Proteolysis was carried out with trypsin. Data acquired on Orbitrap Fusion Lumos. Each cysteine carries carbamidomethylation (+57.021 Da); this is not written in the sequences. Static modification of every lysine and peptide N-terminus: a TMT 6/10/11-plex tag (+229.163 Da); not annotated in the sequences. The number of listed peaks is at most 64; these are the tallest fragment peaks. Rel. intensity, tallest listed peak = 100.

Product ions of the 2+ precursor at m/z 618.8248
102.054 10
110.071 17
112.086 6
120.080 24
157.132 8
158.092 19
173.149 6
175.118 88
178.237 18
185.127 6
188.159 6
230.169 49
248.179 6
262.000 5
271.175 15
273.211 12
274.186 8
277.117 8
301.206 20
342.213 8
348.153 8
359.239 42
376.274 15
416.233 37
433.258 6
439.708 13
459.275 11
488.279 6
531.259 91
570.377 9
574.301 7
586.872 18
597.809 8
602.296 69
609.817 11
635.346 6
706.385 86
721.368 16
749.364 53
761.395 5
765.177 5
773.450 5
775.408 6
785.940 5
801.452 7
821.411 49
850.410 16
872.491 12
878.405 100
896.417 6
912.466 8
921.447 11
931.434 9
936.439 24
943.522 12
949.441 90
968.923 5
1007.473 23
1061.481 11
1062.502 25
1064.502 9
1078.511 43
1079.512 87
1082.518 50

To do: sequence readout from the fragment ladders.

Precursor: m/z 618.8248; charge: 2+; neutral mass: 1235.635 Da.

The y-ion series, read from the C-terminus, with a start of 19.018 (water plus a proton):
y1 175.118: +156.100 = R
y3 359.239: +184.121 = a gap, perhaps A + L/I
y4 488.279: +129.040 = E
y5 635.346: +147.067 = F
y6 706.385: +71.039 = A
y7 821.411: +115.026 = D
y8 936.439: +115.028 = D
Delta mass, final y ion to intact peptide (MH+): 300.20 = A with the terminal +229.16

b series, read from the N-terminus, starting from a proton (1.007):
b1 301.206: +300.199 = A with the terminal +229.16
b2 416.233: +115.027 = D
b3 531.259: +115.026 = D
b4 602.296: +71.037 = A
b5 749.364: +147.068 = F
b6 878.405: +129.041 = E
b7 949.441: +71.036 = A
Difference between MH+ less water and the last b ion: 269.19 = a gap, perhaps L/I + R

b 949.441 plus y 175.118 differs from the neutral mass plus two protons by 113.09 = L/I

This spectrum was matched to ADDAFEALR, which has a computed mass of 1235.635 Da. Telling L from I takes more than these masses.

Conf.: 99%
Fragment assignments:
  102.054 E immonium
  112.086 R-NH3 immonium
  120.080 F immonium
  157.132 int AL-CO
  158.092 y1-NH3
  175.118 y1
  185.127 int AL
  230.169 intact tag
  271.175 y2-NH3
  273.211 a1
  277.117 int FE
  301.206 b1
  342.213 y3-NH3
  348.153 int AFE
  359.239 y3
  416.233 b2
  488.279 y4
  531.259 b3
  574.301 a4
  602.296 b4
  609.817 parent-H2O^2+
  635.346 y5
  706.385 y6
  721.368 a5
  749.364 b5
  821.411 y7
  850.410 a6
  878.405 b6
  921.447 a7
  931.434 b7-H2O
  936.439 y8
  949.441 b7